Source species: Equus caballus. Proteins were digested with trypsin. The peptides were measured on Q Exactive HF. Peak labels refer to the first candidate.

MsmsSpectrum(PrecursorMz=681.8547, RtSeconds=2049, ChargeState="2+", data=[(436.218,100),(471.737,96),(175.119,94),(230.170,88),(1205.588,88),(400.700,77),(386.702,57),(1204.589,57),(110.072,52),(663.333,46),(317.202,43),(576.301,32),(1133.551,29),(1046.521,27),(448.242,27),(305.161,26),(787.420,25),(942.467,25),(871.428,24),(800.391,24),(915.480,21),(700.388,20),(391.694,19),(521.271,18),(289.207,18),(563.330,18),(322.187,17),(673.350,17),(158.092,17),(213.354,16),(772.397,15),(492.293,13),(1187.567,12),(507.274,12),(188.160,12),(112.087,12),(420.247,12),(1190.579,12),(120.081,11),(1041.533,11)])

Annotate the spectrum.
y1 175.119, y2 322.187, y4 492.293, y5 563.330, y6 700.388, y7 787.420, y8 915.480, y9 1046.521, b1 317.202, b2 448.242, b3 576.301, b4 663.333, b5 800.391, b5 2+ 400.700, b6 871.428, b6 2+ 436.218, b7 942.467, b7 2+ 471.737, b8 1041.533, b8 2+ 521.271, y1-NH3 158.092, y2-NH3 305.161, b5-H2O 2+ 391.694, a1 289.207, a2 420.247, a5 772.397, parent-NH3 2+ 673.350, imm(H) 110.072, imm(R-NH3) 112.087, imm(F) 120.081, tag ion 230.170

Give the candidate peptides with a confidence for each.
(tmt)-SMQSHAAVFR (very strong)

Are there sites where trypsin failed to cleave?
No, none.

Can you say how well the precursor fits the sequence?
Compared with the calculated m/z (681.8611), the error amounts to -9.4 ppm.